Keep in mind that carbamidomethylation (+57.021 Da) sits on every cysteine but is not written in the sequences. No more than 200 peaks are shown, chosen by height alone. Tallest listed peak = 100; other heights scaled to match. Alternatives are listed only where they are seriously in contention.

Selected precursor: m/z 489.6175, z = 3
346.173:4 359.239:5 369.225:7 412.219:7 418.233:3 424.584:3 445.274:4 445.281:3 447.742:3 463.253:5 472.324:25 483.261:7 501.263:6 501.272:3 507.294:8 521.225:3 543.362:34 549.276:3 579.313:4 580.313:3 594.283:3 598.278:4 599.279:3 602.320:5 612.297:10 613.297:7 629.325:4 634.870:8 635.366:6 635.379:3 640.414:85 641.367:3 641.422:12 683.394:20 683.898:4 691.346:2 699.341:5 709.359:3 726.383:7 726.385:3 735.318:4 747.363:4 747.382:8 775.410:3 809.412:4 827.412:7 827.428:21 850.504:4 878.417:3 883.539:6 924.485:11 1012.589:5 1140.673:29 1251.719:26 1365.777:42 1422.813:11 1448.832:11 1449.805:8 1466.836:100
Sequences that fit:
  TPQKEDKPAILAR (confident)
Bonds covered: 10 of 12
Precursor neutral mass: 1465.831 Da
Stretches of unproven order: L11-R13
Interpreted peaks: y3 = 359.24; y4 = 472.32; y5 = 543.36; y6 = 640.41; y8 = 883.54; y9 = 1012.59; y10 = 1140.67; y11^2 = 634.87; y12 = 1365.78; y12^2 = 683.39; b6 = 699.34; b7 = 827.43; b8 = 924.49; y11-17 = 1251.72; b7-18 = 809.41; p = 1466.84; internal-DKPA = 412.22; internal-PQKEDK = 726.38; y11^2 13C = 635.37; y6 13C = 641.42; y12^2 13C = 683.90

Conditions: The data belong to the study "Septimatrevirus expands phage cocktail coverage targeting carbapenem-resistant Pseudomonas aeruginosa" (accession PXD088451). Cleavage enzyme: trypsin. The data come from timsTOF HT.